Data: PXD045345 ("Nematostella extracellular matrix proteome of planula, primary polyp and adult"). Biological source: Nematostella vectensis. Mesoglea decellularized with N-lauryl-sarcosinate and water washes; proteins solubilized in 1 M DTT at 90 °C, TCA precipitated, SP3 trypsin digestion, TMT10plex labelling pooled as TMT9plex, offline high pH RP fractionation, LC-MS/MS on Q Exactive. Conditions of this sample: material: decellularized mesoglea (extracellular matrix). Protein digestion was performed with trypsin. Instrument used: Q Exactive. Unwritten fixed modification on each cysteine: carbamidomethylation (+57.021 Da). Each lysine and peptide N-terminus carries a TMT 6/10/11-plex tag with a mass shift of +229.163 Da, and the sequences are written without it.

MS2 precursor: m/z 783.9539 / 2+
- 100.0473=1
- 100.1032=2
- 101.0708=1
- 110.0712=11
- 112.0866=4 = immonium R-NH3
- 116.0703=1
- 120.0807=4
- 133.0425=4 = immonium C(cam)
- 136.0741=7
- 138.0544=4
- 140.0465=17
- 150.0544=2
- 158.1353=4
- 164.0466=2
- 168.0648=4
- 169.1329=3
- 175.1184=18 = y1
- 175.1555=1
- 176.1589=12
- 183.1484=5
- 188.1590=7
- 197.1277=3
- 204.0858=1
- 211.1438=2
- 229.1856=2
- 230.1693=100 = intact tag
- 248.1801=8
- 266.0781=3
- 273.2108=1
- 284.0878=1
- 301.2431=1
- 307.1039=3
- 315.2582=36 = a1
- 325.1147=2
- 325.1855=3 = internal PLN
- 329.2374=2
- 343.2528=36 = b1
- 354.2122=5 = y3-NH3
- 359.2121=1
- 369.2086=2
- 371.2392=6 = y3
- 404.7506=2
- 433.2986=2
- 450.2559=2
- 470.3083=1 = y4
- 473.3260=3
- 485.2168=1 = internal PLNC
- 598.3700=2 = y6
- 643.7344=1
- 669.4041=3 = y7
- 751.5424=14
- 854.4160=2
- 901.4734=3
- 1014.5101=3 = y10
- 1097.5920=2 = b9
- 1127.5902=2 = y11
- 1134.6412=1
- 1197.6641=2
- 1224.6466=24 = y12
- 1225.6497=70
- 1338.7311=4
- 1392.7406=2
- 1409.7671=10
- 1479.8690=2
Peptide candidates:
- IPLNCAAGAVPVR: 0.99
Modifications: only the fixed ones
Precursor mass error: +1.1 ppm
Backbone bonds with an ion: 8 of 12
Source protein: Micro-fibrillar-associated protein 1 C-terminal domain-containing protein (NEMVEDRAFT_v1g105818, A7S5X2)
Location: 10-22
Species: Nematostella vectensis
Residues whose order the peaks leave open: N4-A6, G8-A9, P11-V12